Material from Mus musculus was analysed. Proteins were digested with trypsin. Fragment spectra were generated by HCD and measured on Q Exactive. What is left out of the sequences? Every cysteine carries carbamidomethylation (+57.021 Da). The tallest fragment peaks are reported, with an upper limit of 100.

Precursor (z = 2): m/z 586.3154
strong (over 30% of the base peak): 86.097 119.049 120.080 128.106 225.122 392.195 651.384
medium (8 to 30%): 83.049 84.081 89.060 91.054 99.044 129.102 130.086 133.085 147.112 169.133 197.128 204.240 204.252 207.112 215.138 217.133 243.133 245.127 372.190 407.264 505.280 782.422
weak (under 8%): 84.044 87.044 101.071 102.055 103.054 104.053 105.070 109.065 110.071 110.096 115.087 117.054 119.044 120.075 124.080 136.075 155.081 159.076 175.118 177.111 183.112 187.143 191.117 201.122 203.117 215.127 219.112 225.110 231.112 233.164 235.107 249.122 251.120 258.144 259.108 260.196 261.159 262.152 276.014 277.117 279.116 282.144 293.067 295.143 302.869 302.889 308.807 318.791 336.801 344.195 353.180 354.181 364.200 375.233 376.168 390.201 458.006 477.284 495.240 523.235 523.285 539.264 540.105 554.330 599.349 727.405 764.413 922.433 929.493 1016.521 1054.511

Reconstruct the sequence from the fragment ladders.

At charge 2+, a precursor m/z of 586.3154 gives a neutral mass of 1170.616 Da.

y-ion ladder, read starting at the C-terminus, from H2O plus a proton (19.018):
y1 147.112: +128.094 = K
y2 260.196: +113.084 = L/I
y3 407.264: +147.068 = F
y4 554.330: +147.066 = F
y5 651.384: +97.054 = P
y6 782.422: +131.038 = M
y7 929.493: +147.071 = F
y8 1016.521: +87.028 = S
Last y ion to MH+: 155.10 = L/I with the terminal +42.01

b series, read from the N-terminus, beginning at a proton (1.007):
b2 243.133: +242.126 = a gap, perhaps E + L/I, or K + N
b3 390.201: +147.068 = F

So the match is [Acetyl]-LSFMPFFLK, and its mass works out to 1170.615 Da. The masses do not tell L from I, so that choice is not read from the ladders.

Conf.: 0.90
Labelled peaks: 147.112 (y1) | 260.196 (y2) | 407.264 (y3) | 554.330 (y4) | 651.384 (y5) | 782.422 (y6) | 929.493 (y7) | 1016.521 (y8) | 243.133 (b2) | 390.201 (b3) | 129.102 (y1-H2O) | 130.086 (y1-NH3) | 225.122 (b2-H2O) | 372.190 (b3-H2O) | 128.106 (a1) | 215.138 (a2) | 207.112 (int SF-CO) | 217.133 (int PF-CO) | 233.164 (int FL-CO) | 235.107 (int SF) | 245.127 (int PF) | 251.120 (int FM-CO) | 261.159 (int FL) | 279.116 (int FM) | 295.143 (int FF) | 376.168 (int FMP) | 392.195 (int PFF) | 505.280 (int PFFL) | 523.235 (int FMPF) | 84.081 (immonium K-NH3) | 86.097 (immonium L/I) | 104.053 (immonium M) | 120.080 (immonium F)